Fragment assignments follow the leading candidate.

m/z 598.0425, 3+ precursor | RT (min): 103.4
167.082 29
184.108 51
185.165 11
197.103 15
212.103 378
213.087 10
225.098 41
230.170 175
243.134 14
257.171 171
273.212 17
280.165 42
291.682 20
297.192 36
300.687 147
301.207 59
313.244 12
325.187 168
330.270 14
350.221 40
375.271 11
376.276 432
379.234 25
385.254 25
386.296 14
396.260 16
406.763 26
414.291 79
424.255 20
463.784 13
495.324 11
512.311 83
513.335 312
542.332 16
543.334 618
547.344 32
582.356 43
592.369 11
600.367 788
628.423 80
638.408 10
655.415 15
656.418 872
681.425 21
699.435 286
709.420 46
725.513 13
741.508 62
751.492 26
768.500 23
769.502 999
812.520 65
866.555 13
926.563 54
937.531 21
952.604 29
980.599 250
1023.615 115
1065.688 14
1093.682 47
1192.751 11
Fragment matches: 184.108 internal-PN-CO, 197.103 internal-SH-CO, 212.103 internal-PN, 225.098 internal-SH, 230.170 cleaved tag, 243.134 internal-LE, 257.171 y2²⁺, 273.212 a1, 291.682 y3-H2O²⁺, 300.687 y3²⁺, 301.207 b1, 325.187 internal-LPN, 350.221 y4²⁺, 376.276 y1, 386.296 a2, 406.763 y5²⁺, 414.291 b2, 424.255 internal-PNLV, 463.784 y6²⁺, 495.324 y2-H2O, 512.311 y7²⁺, 513.335 y2, 543.334 b3, 582.356 y3-H2O, 592.369 precursor-NH3³⁺, 600.367 y3, 628.423 a4, 638.408 b4-H2O, 656.418 b4, 681.425 y4-H2O, 699.435 y4, 741.508 a5, 751.492 b5-H2O, 769.502 b5, 812.520 y5, 866.555 b6, 926.563 y6, 952.604 a7, 980.599 b7, 1023.615 y7, 1065.688 a8, 1093.682 b8, 1192.751 b9
Top hit: (+229.16)-ALEILPNLVSHK(+229.16) (0.99)
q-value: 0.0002
Organism: Drosophila melanogaster
Measured neutral mass: 1791.106 Da
Stretches of unproven order: none

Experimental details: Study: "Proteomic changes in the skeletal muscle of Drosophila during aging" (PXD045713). Source species: Drosophila melanogaster. Conditions of this sample: run type: fraction series; strain: w1118; material: thorax (skeletal muscle), male; mixed conditions: age 1 week and 8 weeks; fraction: 10. Protein digestion was performed with trypsin. Spectra were acquired by HCD fragmentation; the instrument was Orbitrap Fusion.